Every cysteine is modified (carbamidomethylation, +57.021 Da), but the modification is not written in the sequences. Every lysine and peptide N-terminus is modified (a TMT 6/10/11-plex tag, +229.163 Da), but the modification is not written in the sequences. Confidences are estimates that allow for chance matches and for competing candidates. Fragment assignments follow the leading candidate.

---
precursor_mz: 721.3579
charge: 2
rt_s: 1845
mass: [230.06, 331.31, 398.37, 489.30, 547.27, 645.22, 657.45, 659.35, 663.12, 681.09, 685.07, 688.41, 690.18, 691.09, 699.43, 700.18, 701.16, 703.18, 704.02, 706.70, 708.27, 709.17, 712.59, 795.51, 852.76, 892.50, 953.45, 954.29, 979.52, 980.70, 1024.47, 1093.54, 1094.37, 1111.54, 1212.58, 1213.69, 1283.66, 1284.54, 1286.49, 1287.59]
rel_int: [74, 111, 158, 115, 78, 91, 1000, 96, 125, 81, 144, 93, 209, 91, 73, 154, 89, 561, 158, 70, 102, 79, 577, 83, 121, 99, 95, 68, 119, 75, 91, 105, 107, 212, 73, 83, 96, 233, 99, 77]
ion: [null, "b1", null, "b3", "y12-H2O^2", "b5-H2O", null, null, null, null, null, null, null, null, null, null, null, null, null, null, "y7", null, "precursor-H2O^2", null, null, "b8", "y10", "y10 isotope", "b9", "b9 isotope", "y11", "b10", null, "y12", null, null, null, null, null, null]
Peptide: TSASSASASNSSR
P(correct): 0.99
Modified residues: only the fixed ones | Intensity explained: 31% | Bond coverage: 7 of 12 | Protein: Zinc finger CCCH domain-containing protein 18 (ZC3H18, Q86VM9) | Location: 544-556 | Stretches of unproven order: S4-A6, S7-A8, S11-R13

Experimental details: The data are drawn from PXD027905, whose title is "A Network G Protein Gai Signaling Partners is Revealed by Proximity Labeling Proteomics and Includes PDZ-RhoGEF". Sample: Homo sapiens. Proteolysis: trypsin. These are CID spectra acquired on Orbitrap Fusion. Fragments were measured at unit resolution, so match them within 0.5 m/z.